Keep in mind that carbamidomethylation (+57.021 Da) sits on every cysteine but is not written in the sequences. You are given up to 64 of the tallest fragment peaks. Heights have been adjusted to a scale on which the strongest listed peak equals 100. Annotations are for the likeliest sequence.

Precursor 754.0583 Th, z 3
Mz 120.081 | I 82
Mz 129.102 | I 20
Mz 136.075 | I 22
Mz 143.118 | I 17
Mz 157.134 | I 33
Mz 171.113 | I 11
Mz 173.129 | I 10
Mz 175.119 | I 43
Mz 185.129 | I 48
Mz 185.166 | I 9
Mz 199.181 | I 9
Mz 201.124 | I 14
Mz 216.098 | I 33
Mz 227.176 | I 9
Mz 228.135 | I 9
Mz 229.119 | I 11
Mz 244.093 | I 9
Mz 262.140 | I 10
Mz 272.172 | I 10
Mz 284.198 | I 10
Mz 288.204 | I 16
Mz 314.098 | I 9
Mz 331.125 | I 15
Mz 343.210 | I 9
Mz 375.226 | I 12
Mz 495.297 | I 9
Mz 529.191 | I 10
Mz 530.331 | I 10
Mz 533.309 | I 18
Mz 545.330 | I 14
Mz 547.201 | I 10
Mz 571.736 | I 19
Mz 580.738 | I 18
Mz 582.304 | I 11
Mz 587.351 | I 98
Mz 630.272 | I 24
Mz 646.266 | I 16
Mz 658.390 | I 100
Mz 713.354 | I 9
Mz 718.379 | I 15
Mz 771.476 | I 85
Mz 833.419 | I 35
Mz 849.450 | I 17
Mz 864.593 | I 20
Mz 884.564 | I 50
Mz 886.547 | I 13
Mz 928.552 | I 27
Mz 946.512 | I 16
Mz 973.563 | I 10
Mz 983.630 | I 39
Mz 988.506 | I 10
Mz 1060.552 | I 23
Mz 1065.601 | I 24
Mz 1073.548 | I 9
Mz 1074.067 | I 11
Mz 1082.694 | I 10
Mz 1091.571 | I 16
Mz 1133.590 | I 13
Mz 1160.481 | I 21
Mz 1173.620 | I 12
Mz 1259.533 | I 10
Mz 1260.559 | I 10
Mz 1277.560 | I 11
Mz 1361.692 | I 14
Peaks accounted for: 175.119 [y1] | 288.204 [y2] | 530.331 [y4] | 587.351 [y5] | 658.390 [y6] | 771.476 [y7] | 884.564 [y8] | 983.630 [y9] | 1082.694 [y10] | 216.098 [b2] | 331.125 [b3] | 547.201 [b5] | 646.266 [b6] | 1277.560 [b13] | 314.098 [b3-17] | 529.191 [b5-18] | 1160.481 [b12-18] | 1259.533 [b13-18] | 173.129 [int(TV-28)] | 199.181 [int(LL-28)] | 201.124 [int(TV)] | 227.176 [int(LL)] | 229.119 [int(EV)] | 244.093 [int(QD)]
Suggested sequence: SQDSEVGDGTTTVVLLAGELLR, probability 0.99
Mods: none | Formula: C95H162N26O37 | Matched intensity: 47% | Backbone bonds with an ion: 13 of 21 | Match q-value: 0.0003 | Measured neutral mass: 2259.153 Da | Residues the ladder does not order: S1-Q2, S4-E5, G7-T12, E19-L20
Another precursor seems to contribute: IAVENELKDICSDILGLLDK (3+, m/z 753.40): 185.129 [b2] | 262.140 [y2] | 284.198 [b3] | 375.226 [y3] | 545.330 [y5] | 973.563 [y9] | 1133.590 [y10] | 1361.692 [y12]

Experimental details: Digest: trypsin. Data acquired on Q Exactive HF.